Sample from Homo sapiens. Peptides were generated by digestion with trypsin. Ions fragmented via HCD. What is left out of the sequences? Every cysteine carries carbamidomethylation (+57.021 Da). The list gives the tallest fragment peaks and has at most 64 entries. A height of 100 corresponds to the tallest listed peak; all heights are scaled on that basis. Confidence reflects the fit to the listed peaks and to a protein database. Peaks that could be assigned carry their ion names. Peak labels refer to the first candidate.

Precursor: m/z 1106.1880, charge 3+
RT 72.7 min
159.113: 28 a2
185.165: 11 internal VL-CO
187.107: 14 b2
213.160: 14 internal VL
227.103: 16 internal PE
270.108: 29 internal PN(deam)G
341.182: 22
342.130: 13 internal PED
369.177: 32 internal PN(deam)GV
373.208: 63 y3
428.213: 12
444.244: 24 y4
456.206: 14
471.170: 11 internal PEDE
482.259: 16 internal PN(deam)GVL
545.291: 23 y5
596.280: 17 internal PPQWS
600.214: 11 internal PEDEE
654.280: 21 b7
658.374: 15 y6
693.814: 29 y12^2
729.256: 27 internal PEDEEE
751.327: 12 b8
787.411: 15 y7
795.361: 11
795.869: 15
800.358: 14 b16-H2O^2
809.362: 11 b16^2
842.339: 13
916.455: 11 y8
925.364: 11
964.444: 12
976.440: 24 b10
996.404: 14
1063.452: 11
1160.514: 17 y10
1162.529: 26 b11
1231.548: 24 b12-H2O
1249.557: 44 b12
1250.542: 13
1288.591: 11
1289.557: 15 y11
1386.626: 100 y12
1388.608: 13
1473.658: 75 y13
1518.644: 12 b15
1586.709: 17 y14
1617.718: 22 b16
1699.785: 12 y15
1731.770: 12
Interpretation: SVGGSEHPPQWSPN(deam)GVLLSPEDEEELTAPEK
P(correct): 0.99
Modified residues: deamidation on N14; Elemental formula: C144H218N36O54; Mass error: +0.1 ppm; Matched intensity: 82%; Protein: Laminin subunit gamma-3 (LAMC3, Q9Y6N6); Species: Homo sapiens; Neutral mass: 3315.542 Da; Order taken from the database: S1-V2, G3-H7, P9-Q10, P13-G15, D22-E23, P29-K31